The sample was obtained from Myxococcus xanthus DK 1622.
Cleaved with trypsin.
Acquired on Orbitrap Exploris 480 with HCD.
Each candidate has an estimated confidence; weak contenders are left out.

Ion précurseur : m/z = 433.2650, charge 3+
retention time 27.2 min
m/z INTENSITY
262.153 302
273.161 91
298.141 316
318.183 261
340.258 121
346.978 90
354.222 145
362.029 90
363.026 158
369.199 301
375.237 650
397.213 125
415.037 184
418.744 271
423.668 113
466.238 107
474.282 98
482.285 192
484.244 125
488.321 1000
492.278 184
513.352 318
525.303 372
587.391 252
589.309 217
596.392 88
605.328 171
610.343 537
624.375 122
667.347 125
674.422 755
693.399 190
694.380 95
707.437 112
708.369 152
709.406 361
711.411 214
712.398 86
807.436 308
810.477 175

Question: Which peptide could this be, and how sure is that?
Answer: KVPEAVSVLLSR
Conf.: near certain
Also possible: n/a

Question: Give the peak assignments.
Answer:
- y4, 488.321
- y6, 674.422
- y3, 375.237
- b5, 525.303
- int. PEA, 298.141
- y2, 262.153
- y5, 587.391
- b7, 711.411
- b7-H2O, 693.399
- b8, 810.477
- int. VPEA, 397.213
- int. PEAVS, 484.244
- b6, 624.375
- b7-NH3, 694.380

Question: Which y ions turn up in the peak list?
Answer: y2, y3, y4, y5 and y6.